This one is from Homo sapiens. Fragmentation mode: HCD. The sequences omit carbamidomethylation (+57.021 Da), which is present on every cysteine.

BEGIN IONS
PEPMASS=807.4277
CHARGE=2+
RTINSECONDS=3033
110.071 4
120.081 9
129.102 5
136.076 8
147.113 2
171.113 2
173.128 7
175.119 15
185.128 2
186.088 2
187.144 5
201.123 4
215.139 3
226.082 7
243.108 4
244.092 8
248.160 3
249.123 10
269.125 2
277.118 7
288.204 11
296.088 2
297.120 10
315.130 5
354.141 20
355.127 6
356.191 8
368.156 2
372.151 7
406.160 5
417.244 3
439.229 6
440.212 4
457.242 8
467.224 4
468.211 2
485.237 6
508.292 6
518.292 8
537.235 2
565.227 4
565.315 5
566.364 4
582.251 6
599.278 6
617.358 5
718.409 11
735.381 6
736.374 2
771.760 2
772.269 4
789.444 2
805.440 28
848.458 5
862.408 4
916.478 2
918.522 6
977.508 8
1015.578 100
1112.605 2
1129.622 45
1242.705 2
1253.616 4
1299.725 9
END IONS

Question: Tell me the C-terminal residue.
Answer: Arginine (R).

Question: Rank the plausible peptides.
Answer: ENAGLNPISTVTELR [99%]

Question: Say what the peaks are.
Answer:
* 171.113 = GL internal
* 173.128 = IS-CO internal
* 175.119 = y_1
* 186.088 = NA internal
* 201.123 = IS internal
* 226.082 = b_2-H2O
* 243.108 = NAG internal
* 244.092 = b_2
* 288.204 = y_2
* 297.120 = b_3-H2O
* 315.130 = b_3
* 354.141 = b_4-H2O
* 355.127 = b_4-NH3
* 356.191 = NAGL internal
* 372.151 = b_4
* 417.244 = y_3
* 457.242 = a_5
* 467.224 = b_5-H2O
* 468.211 = b_5-NH3
* 485.237 = b_5
* 508.292 = y_9++
* 518.292 = y_4
* 565.315 = y_10++
* 582.251 = b_6-NH3
* 599.278 = b_6
* 617.358 = y_5
* 718.409 = y_6
* 805.440 = y_7
* 918.522 = y_8
* 1015.578 = y_9
* 1129.622 = y_10
* 1242.705 = y_11
* 1299.725 = y_12